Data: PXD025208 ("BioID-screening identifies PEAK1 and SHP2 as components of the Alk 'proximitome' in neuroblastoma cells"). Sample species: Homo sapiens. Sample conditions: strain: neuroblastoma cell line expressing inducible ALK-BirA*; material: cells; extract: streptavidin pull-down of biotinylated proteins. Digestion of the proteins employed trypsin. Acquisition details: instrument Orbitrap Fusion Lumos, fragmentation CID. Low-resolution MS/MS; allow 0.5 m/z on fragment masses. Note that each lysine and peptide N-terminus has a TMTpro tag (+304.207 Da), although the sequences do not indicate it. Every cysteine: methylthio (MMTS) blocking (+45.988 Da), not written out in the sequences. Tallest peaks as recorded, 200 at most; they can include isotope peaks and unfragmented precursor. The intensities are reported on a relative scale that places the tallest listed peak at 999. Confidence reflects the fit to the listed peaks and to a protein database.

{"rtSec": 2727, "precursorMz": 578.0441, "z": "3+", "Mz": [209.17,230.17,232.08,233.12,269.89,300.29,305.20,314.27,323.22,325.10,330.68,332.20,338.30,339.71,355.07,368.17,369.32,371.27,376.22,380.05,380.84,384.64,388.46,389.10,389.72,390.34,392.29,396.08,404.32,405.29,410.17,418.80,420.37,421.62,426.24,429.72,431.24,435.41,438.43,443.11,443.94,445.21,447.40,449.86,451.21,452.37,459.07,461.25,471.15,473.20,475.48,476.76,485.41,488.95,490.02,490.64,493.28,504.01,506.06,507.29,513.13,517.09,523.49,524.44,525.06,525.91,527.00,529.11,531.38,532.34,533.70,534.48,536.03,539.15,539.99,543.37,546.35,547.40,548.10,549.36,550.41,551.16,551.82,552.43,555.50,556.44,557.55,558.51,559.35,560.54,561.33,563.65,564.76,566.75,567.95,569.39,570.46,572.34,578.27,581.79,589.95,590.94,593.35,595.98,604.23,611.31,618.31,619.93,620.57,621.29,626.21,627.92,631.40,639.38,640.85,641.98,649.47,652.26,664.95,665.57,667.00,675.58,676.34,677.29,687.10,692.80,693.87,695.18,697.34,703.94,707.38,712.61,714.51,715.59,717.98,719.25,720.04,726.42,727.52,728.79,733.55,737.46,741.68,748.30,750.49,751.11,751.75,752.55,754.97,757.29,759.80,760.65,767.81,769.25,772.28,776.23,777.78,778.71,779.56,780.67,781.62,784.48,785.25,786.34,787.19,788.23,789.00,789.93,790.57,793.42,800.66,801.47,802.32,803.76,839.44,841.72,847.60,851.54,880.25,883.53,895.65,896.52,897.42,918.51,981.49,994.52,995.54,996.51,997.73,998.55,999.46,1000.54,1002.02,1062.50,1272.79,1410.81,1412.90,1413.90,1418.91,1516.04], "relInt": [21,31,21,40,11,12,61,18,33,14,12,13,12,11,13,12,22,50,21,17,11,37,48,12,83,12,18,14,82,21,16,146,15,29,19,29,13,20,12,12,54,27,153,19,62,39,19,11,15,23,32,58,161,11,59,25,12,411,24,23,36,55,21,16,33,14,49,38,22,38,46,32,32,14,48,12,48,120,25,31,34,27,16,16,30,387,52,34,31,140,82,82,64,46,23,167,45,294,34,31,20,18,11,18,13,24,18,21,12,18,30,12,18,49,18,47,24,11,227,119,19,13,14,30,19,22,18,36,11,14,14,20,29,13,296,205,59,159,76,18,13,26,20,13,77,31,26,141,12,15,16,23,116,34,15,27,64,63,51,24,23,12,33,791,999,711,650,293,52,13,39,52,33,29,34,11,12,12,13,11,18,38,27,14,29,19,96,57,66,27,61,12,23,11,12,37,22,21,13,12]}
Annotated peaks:
451.21	y1 +K
639.38	y3 +ST
726.42	y4 +S
839.44	y5 +I
896.52	y6 +G
664.95	y7++ +K
404.32	b1 +V
418.80	b2++ +K
447.40	b3++ +G
504.01	b4++ +I
547.40	b5++ +S
572.34	parent-H2O+++
405.29	b1 isotope
727.52	y4 isotope
897.42	y6 isotope
Peptide call: VKGISSTK 90%
Modified residues: only the fixed ones | Molecular formula: C59[13C]21H141N13[15N]6O21 | Share of listed intensity explained: 16% | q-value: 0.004 | Species: Homo sapiens | Order not fixed by the main ion series: S6-T7